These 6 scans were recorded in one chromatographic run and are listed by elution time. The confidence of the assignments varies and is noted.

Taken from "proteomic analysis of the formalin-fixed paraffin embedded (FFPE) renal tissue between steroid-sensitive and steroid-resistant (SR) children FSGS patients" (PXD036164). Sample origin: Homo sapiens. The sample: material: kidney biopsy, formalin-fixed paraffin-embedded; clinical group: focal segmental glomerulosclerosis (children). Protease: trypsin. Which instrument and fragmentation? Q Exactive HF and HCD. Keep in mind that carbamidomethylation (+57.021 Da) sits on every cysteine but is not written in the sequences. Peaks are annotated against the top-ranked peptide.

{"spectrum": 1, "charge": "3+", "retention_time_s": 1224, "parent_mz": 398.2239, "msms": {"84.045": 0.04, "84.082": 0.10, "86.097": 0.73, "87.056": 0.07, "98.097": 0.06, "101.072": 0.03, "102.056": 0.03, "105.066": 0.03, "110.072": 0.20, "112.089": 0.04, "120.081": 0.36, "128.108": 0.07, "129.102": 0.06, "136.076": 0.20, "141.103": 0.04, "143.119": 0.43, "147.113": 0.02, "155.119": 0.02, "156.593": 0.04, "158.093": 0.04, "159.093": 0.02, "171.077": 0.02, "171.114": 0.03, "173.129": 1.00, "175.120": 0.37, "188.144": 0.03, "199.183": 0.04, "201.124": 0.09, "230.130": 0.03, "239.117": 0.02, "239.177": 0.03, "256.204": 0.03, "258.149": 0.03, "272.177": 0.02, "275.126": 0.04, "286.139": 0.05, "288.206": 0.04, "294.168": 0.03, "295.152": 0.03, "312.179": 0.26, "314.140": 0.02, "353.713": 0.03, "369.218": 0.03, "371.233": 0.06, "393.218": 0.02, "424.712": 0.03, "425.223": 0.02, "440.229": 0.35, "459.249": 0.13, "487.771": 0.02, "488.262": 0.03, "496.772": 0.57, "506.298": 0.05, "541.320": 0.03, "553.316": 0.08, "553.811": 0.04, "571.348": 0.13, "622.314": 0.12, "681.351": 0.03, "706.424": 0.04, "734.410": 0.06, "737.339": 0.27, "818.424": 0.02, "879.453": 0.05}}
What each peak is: 175.120 is y1 | 312.179 is y2 | 156.593 is y2++ | 459.249 is y3 | 230.130 is y3++ | 622.314 is y4 | 737.339 is y5 | 879.453 is y6 | 440.229 is y6++ | 496.772 is y7++ | 553.316 is y8++ | 201.124 is b2 | 571.348 is b5 | 734.410 is b6 | 158.093 is y1-NH3 | 294.168 is y2-H2O | 295.152 is y2-NH3 | 487.771 is y7-H2O++ | 488.262 is y7-NH3++ | 173.129 is a2 | 256.204 is int(IK(me)) | 371.233 is int(IK(me)D) | 86.097 is imm(L/I) | 110.072 is imm(H) | 112.089 is imm(R-NH3) | 120.081 is imm(F) | 136.076 is imm(Y)
Candidate peptides:
1. SIIK(me)DYFHR (prob. 0.90)
Mods: methylation on K4 | Molecular formula: C56H85N15O14 | Calculated mass: 1191.6400 Da | Precursor error: +8.2 ppm

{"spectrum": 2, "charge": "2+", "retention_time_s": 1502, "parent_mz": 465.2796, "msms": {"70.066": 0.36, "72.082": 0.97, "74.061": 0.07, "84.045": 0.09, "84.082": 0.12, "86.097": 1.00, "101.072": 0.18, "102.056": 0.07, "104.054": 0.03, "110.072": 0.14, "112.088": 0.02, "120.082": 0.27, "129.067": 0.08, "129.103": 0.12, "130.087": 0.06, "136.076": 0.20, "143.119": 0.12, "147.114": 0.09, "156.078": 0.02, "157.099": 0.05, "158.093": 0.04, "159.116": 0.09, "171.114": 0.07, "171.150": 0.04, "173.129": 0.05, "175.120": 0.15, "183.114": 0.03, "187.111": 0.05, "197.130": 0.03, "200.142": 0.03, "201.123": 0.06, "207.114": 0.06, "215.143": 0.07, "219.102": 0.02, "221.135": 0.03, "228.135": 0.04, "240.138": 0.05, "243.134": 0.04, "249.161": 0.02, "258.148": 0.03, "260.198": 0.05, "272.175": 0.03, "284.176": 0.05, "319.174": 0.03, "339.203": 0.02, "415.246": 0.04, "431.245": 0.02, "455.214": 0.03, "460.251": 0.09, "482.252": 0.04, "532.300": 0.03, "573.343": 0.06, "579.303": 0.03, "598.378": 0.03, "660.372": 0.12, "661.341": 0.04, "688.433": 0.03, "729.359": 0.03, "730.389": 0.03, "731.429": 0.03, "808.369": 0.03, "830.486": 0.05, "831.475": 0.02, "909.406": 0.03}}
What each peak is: 175.120 is y1 | 460.251 is y4 | 573.343 is y5 | 660.372 is y6 | 830.486 is y8 | 157.099 is b2 | 158.093 is y1-NH3 | 339.203 is b4-H2O | 129.103 is a2 | 143.119 is int(GL-CO) | 171.114 is int(GL) | 173.129 is int(LS-CO) | 183.114 is int(LS-H2O) | 201.123 is int(LS) | 240.138 is int(GLS-H2O) | 258.148 is int(GLS) | 72.082 is imm(V) | 84.045 is imm(E-H2O) | 86.097 is imm(L/I) | 102.056 is imm(E) | 112.088 is imm(R-NH3)
Candidate peptides:
1. VGLSIGVER (prob. 0.85)
2. anything else (prob. 0.15)
Mods: none | Molecular formula: C40H72N12O13 | Calculated mass: 928.5342 Da | Precursor error: +11.2 ppm

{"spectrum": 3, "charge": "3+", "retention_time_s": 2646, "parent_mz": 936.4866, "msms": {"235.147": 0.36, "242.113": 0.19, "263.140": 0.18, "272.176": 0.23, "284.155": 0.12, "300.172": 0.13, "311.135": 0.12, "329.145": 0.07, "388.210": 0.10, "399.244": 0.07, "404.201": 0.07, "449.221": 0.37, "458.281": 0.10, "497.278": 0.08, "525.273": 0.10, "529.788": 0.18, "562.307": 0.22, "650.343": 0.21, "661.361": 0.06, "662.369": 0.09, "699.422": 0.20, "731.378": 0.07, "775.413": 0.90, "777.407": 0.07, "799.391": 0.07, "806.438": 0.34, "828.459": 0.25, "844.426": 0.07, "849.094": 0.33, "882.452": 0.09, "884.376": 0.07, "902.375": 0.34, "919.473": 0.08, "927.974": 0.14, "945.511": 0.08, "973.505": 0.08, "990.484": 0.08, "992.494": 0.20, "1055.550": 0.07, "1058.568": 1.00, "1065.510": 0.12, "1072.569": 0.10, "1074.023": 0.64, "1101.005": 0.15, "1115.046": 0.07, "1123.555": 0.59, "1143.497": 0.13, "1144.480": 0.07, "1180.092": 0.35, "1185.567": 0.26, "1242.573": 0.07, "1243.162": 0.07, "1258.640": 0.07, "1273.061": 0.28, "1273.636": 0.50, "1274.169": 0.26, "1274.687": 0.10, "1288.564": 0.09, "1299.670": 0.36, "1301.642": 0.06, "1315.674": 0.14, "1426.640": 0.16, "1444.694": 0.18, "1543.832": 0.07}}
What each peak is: 699.422 is y6 | 828.459 is y7 | 806.438 is y13++ | 927.974 is y15++ | 992.494 is y16++ | 1074.023 is y17++ | 1123.555 is y18++ | 1180.092 is y19++ | 849.094 is y20+++ | 263.140 is b2 | 449.221 is b3 | 562.307 is b4 | 661.361 is b5 | 990.484 is b15++ | 919.473 is y15-NH3++ | 1065.510 is y17-NH3++ | 1115.046 is y18-NH3++ | 235.147 is a2
Candidate peptides:
1. YVWLVYEQDRPLK(me)CDEPILSNR (prob. 0.25)
2. YVWLVYEQDRPLKCD(me)EPILSNR (prob. 0.10)
3. anything else (prob. 0.65)
The fragments leave the site open.

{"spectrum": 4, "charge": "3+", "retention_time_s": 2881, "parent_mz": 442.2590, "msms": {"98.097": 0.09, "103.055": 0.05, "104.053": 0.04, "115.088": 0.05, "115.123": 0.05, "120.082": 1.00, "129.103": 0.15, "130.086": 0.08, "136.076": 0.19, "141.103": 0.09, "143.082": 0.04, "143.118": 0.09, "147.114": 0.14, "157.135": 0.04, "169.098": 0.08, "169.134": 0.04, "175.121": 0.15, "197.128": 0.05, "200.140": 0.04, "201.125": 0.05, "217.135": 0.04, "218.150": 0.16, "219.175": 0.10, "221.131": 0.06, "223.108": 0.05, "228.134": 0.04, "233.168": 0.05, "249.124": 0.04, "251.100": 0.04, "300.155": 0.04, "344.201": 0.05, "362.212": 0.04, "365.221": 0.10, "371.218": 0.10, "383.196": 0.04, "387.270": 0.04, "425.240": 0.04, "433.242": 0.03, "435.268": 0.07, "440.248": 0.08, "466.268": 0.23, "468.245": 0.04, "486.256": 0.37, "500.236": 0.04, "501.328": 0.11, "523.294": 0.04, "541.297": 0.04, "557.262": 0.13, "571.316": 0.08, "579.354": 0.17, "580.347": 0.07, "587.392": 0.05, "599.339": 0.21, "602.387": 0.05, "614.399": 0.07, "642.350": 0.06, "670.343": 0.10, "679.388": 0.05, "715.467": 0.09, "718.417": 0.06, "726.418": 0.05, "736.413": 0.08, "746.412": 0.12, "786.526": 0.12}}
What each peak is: 147.114 is y1 | 218.150 is y2 | 365.221 is y3 | 466.268 is y4 | 579.354 is y5 | 726.418 is y6 | 486.256 is b4 | 599.339 is b5 | 746.412 is b6 | 129.103 is y1-H2O | 130.086 is y1-NH3 | 200.140 is y2-H2O | 201.125 is y2-NH3 | 468.245 is b4-H2O | 115.123 is a1 | 718.417 is a6 | 221.131 is int(TF-CO) | 249.124 is int(TF) | 120.082 is imm(F)
Candidate peptides:
1. K(me)VEDLFLTFAK (prob. 0.70)
2. KVE(me)DLFLTFAK (prob. 0.10)
3. KVED(me)LFLTFAK (prob. 0.10)
The fragments leave the site open.

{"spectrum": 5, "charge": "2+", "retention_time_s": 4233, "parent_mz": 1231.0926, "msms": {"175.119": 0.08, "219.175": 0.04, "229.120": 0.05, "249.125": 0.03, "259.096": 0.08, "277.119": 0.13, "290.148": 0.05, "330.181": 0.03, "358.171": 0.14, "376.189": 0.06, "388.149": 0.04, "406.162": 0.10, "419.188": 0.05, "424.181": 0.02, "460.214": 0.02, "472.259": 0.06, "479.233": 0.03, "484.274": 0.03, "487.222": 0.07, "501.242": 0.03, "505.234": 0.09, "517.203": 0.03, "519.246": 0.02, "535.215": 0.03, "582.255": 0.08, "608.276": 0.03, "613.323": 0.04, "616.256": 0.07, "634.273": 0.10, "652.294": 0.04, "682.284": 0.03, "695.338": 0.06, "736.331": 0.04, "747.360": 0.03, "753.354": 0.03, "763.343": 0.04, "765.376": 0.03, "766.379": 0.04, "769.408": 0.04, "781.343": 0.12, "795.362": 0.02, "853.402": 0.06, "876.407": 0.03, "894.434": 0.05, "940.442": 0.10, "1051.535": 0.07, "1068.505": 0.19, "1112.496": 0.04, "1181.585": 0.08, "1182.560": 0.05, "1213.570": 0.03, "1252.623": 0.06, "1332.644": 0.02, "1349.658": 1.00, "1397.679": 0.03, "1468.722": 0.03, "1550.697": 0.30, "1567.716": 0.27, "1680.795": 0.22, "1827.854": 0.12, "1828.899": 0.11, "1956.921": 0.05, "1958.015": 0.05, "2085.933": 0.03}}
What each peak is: 175.119 is y1 | 290.148 is y2 | 419.188 is y3 | 582.255 is y4 | 695.338 is y5 | 766.379 is y6 | 853.402 is y7 | 940.442 is y8 | 1068.505 is y9 | 1181.585 is y10 | 1252.623 is y11 | 1349.658 is y12 | 1567.716 is y13 | 1680.795 is y14 | 1956.921 is y16 | 277.119 is b2 | 376.189 is b3 | 505.234 is b4 | 634.273 is b5 | 781.343 is b6 | 894.434 is b7 | 1112.496 is b8 | 1332.644 is y12-NH3 | 1550.697 is y13-NH3 | 358.171 is b3-H2O | 487.222 is b4-H2O | 616.256 is b5-H2O | 763.343 is b6-H2O | 876.407 is b7-H2O | 249.125 is a2 | 229.120 is int(VE) | 388.149 is int(EEF-H2O) | 406.162 is int(EEF) | 479.233 is int(FIW(diox)) | 519.246 is int(EEFI) | 608.276 is int(EFIW(diox))
Candidate peptides:
1. EFVEEFIW(diox)PAIQSSALYEDR (prob. 0.90)
Mods: dioxidation on W8 | Molecular formula: C113H161N25O37 | Calculated mass: 2460.1485 Da | Precursor error: +9.0 ppm

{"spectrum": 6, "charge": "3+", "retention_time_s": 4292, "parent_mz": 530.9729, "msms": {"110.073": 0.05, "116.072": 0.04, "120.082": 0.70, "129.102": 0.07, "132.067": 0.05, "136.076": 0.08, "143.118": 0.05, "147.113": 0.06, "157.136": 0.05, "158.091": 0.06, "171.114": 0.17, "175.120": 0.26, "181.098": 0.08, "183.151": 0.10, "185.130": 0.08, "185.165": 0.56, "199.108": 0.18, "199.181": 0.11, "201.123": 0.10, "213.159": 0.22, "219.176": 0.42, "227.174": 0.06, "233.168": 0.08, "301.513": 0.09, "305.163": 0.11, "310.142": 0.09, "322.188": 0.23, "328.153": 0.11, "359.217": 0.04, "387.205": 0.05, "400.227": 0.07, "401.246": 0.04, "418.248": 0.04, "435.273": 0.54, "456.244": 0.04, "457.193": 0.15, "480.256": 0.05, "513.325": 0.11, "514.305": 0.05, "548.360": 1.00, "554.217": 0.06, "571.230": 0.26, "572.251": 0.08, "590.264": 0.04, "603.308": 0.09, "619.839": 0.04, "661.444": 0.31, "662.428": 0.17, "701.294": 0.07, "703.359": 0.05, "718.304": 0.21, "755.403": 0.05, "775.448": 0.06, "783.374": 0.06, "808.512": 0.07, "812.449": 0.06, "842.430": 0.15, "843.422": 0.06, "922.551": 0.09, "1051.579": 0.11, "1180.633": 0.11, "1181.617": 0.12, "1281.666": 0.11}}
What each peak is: 175.120 is y1 | 322.188 is y2 | 435.273 is y3 | 548.360 is y4 | 661.444 is y5 | 808.512 is y6 | 922.551 is y7 | 1051.579 is y8 | 1180.633 is y9 | 1281.666 is y10 | 213.159 is b2 | 783.374 is b7 | 158.091 is y1-NH3 | 305.163 is y2-NH3 | 418.248 is y3-NH3 | 185.165 is a2 | 171.114 is int(PT-CO) | 181.098 is int(PT-H2O) | 199.108 is int(PT) | 199.181 is int(LL-CO) | 227.174 is int(LL) | 310.142 is int(PTE-H2O) | 328.153 is int(PTE) | 457.193 is int(PTEE) | 718.304 is int(PTEENF) | 120.082 is imm(F)
Candidate peptides:
1. VLPTEENFLLLFR (prob. 0.99)
Mods: none | Molecular formula: C76H119N17O20 | Calculated mass: 1589.8817 Da | Precursor error: +9.5 ppm